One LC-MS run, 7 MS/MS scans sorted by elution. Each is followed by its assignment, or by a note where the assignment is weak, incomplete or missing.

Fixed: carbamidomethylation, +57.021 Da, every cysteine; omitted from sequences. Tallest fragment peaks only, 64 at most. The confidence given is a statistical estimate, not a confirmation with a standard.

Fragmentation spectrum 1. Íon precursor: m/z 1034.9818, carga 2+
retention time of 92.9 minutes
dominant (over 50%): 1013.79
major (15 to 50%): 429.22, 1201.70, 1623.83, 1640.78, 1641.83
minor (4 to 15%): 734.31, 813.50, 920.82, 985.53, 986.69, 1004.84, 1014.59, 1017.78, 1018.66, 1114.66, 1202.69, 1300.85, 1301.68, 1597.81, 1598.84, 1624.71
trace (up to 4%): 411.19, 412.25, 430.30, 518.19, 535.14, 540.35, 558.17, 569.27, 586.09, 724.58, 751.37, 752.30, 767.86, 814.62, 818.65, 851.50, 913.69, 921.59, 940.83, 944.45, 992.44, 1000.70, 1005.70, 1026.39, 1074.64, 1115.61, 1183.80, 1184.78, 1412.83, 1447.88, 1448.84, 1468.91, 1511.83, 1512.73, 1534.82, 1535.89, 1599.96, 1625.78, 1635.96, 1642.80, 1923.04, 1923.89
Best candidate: [Carbamyl]-GEGFTSFVSEGDRVEPGQK (75%)
Peak identities: y4 at 429.22, y4 13C at 430.30, b7-H2O at 751.37, b7-H2O 13C at 752.30, y14^2 at 767.86, y7 at 813.50, y7 13C at 814.62, y15^2 at 818.65, y17^2 at 920.82, y9 at 985.53, y9 13C at 986.69, y10 at 1114.66, y10 13C at 1115.61, y11 at 1201.70, y11 13C at 1202.69, y12 at 1300.85, y12 13C at 1301.68, y13 at 1447.88, y13 13C at 1448.84, b14 at 1511.83, b14 13C at 1512.73, y14 at 1534.82, y14 13C at 1535.89, b15-NH3 at 1623.83, b15-NH3 13C at 1624.71, b15 at 1640.78, b15 13C at 1641.83, b18 at 1923.04, b18 13C at 1923.89

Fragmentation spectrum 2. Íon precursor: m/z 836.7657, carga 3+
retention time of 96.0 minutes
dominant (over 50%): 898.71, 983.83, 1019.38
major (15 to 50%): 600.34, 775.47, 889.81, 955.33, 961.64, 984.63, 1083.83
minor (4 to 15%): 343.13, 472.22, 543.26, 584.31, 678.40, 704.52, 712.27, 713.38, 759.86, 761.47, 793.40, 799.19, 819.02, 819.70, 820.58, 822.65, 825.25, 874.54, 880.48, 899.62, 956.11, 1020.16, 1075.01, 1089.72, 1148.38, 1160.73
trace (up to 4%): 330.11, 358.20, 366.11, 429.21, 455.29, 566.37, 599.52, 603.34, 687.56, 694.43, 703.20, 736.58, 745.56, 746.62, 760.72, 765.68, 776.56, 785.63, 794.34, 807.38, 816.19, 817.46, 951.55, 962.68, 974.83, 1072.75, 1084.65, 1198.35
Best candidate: [Carbamyl]-AVEEAGIEPVDRPEIDVEKIEK (40%)
Peak identities: b3 at 343.13, b4 at 472.22, b5 at 543.26, b6 at 600.34, y11^2 at 678.40, b7 at 713.38, y6 at 745.56, y13^2 at 785.63, y21^3 at 799.19, b15^2 or y14-H2O^2 at 825.25, y15-H2O^2 or y15-NH3^2 at 889.81, y15^2 at 898.71, y16^2 at 955.33, y17^2 at 983.83, y18^2 at 1019.38, y19^2 at 1083.83, y20^2 at 1148.38

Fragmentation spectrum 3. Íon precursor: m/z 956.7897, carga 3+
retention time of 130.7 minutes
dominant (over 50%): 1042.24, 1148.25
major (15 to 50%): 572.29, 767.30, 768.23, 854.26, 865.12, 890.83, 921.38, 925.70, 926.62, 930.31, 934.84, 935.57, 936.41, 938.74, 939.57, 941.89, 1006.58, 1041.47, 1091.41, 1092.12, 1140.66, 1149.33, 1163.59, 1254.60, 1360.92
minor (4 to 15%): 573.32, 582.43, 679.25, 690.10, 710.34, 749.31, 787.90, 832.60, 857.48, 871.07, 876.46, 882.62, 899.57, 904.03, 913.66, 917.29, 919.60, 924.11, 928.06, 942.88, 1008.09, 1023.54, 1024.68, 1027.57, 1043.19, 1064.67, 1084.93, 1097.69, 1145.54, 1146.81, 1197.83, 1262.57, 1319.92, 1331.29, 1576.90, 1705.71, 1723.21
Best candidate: EAAEGDLK[Carbamyl]GILGYSEEPLVSGDYNGNK (40%)
Peak identities: y11^2 at 582.43, y6 at 710.34, y7-H2O at 749.31, y7 at 767.30, y8 at 854.26, b8 at 857.48, y16^2 at 865.12, y17^2 at 921.38, y19^2 at 1006.58, b19^2 at 1008.09, b10 at 1027.57, y20^2 at 1092.12, b11 at 1140.66, y11-H2O at 1145.54, y21^2 at 1148.25, y11 at 1163.59, b15 at 1576.90, b16 at 1705.71

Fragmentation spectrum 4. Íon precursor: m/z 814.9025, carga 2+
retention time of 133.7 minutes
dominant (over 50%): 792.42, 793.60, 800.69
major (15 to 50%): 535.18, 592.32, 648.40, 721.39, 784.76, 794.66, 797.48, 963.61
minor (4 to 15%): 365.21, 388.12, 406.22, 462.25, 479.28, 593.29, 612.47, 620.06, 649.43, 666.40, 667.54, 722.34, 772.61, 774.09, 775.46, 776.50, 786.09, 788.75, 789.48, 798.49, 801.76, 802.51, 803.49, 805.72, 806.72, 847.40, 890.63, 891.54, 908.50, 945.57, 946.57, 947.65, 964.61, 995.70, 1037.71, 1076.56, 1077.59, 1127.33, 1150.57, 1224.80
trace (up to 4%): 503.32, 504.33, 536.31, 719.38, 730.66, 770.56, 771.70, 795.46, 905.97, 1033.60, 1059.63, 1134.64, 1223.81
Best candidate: EFEFLK[Carbamyl]AELNSMK (90%)
Peak identities: y3 at 365.21, b3-H2O at 388.12, b3 at 406.22, y4-NH3 at 462.25, y4 at 479.28, b4-H2O at 535.18, b4-H2O 13C at 536.31, y5 at 592.32, y5 13C at 593.29, y10^2 at 612.47, b5-H2O at 648.40, b5-H2O 13C at 649.43, b5 at 666.40, y6 at 721.39, y6 13C at 722.34, y7-NH3 at 775.46, y7 at 792.42, b7 at 908.50, y8-H2O at 945.57, y8-NH3 at 946.57, y8-NH3 13C at 947.65, y8 at 963.61, y8 13C at 964.61, y9-NH3 at 1059.63, y9 at 1076.56, y9 13C at 1077.59, b9 at 1150.57, y10 at 1223.81

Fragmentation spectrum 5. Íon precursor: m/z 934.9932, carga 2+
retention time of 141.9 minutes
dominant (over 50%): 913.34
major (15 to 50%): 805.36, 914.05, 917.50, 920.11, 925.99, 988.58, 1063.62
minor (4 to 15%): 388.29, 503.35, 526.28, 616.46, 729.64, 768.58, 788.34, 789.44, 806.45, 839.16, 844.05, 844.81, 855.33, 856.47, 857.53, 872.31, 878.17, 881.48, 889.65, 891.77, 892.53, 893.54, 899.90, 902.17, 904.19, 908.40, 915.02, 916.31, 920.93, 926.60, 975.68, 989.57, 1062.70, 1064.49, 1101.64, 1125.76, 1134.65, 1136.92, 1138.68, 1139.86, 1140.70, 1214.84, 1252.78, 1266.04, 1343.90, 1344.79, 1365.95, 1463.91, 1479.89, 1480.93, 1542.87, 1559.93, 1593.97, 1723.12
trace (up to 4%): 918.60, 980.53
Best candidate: [Carbamyl]-AVVRDFSAVLLESEYK (75%)
Peak identities: y4 at 526.28, y15^2 at 878.17, y7 at 881.48, b8 at 889.65, p-H2O^2 at 925.99, y8 at 980.53, b9 at 988.58, b9 13C at 989.57, b10 at 1101.64, y10 at 1138.68, b11 at 1214.84, b12 at 1343.90, b12 13C at 1344.79, b14-NH3 at 1542.87, b14 at 1559.93

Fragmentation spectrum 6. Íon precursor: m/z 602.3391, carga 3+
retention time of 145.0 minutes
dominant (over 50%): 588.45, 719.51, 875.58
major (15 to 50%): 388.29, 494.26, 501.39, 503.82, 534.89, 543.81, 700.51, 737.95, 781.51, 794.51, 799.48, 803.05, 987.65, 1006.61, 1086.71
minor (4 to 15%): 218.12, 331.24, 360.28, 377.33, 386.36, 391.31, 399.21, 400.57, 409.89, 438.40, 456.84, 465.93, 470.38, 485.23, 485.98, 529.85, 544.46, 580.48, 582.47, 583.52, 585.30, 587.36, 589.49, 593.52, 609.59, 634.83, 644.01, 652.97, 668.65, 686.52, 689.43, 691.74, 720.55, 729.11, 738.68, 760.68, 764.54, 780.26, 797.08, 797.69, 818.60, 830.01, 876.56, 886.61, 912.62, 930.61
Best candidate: TVNLK[Carbamyl]SIMGVMSLGIAK (85%)
Peak identities: y2 at 218.12, y3 at 331.24, y7^2 at 360.28, y4 at 388.29, y8^2 at 409.89, y9^2 at 438.40, b8-H2O^2 at 456.84, b8^2 at 465.93, b9^2 at 494.26, y5 at 501.39, y10^2 at 503.82, b10-H2O^2 at 534.89, b10^2 at 543.81, b5-NH3 at 582.47, b5-NH3 13C at 583.52, y6 at 588.45, y6 13C at 589.49, b11^2 at 609.59, b12-H2O^2 at 644.01, b12^2 at 652.97, b6 at 686.52, y13^2 at 689.43, b13-H2O^2 at 700.51, y7 at 719.51, y7 13C at 720.55, b14-H2O^2 at 729.11, b14^2 at 737.95, b7-H2O at 781.51, b7 at 799.48, y15^2 at 803.05, y8 at 818.60, b16^2 at 830.01, y9 at 875.58, y9 13C at 876.56, b8-H2O at 912.62, b8 at 930.61, b9 at 987.65, y10 at 1006.61, b10 at 1086.71

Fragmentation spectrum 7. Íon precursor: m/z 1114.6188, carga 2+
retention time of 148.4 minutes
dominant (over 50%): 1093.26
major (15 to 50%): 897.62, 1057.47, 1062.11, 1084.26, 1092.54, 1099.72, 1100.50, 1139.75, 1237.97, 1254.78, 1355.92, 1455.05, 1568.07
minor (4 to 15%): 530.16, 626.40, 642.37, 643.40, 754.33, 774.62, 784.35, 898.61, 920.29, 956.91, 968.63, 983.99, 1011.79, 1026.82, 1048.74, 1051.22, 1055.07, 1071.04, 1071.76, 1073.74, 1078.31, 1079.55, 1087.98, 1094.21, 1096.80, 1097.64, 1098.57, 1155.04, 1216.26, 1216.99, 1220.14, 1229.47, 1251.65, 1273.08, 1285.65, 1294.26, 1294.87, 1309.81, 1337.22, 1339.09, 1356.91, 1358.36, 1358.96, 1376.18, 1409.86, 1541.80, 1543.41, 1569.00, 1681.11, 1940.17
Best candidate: [Carbamyl]-AFGAGTIIVTDLEPLRLEAAK (85%)
Peak identities: b7-H2O at 643.40, b8 at 774.62, y8 at 897.62, y8 13C at 898.61, y17^2 at 920.29, y9 at 1026.82, y20-H2O^2 at 1048.74, b11-H2O at 1071.76, y10 at 1139.75, y11-NH3 at 1237.97, y11 at 1254.78, y12 at 1355.92, y12 13C at 1356.91, y13 at 1455.05, b15 at 1541.80, y14 at 1568.07, y14 13C at 1569.00, b18 at 1940.17

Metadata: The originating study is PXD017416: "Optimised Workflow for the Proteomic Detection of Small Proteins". Source organism: Bacillus subtilis subsp. subtilis str. 168. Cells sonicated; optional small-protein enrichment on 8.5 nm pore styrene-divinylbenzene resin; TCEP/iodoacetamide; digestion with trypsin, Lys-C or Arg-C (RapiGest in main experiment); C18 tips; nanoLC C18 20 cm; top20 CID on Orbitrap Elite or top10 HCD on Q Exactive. For digestion, trypsin was used. Fragmentation method: CID. Low-resolution MS/MS; allow 0.5 m/z on fragment masses.